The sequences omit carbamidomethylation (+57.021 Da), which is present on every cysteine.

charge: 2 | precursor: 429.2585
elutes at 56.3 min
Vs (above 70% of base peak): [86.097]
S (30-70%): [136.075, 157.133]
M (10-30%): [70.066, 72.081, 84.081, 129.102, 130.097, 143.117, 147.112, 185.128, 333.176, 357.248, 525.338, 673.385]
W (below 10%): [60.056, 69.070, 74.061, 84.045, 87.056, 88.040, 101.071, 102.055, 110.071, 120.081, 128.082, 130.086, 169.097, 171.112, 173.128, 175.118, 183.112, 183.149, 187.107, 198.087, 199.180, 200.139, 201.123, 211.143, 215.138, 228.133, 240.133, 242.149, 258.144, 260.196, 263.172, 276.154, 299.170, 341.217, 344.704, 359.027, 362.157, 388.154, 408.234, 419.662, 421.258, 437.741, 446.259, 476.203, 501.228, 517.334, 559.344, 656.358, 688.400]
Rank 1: AINLLGEK (99%)
Mods: none | Bond coverage: 6 of 7 | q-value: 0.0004 | Species: Sparus aurata | Neutral mass: 856.502 Da | Order taken from the database: A1-I2
Explained peaks: 86.097 [immonium L/I] | 157.133 [a2] | 143.117 [int. LG-CO] | 673.385 [y6] | 129.102 [y1-H2O] | 147.112 [y1] | 84.081 [immonium K-NH3] | 525.338 [b5] | 333.176 [y3] | 185.128 [b2] | 84.045 [immonium E-H2O] | 446.259 [y4] | 130.086 [y1-NH3] | 228.133 [int. IN] | 200.139 [int. IN-CO] | 171.112 [int. LG] | 102.055 [immonium E] | 87.056 [immonium N] | 299.170 [b3] | 258.144 [y2-H2O] | 559.344 [y5] | 656.358 [y6-NH3] | 341.217 [int. INL] | 276.154 [y2]

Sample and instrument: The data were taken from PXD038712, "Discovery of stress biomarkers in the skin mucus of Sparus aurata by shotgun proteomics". Taxonomy: Sparus aurata. Digestion enzyme: trypsin. Note that the instrument was Q Exactive.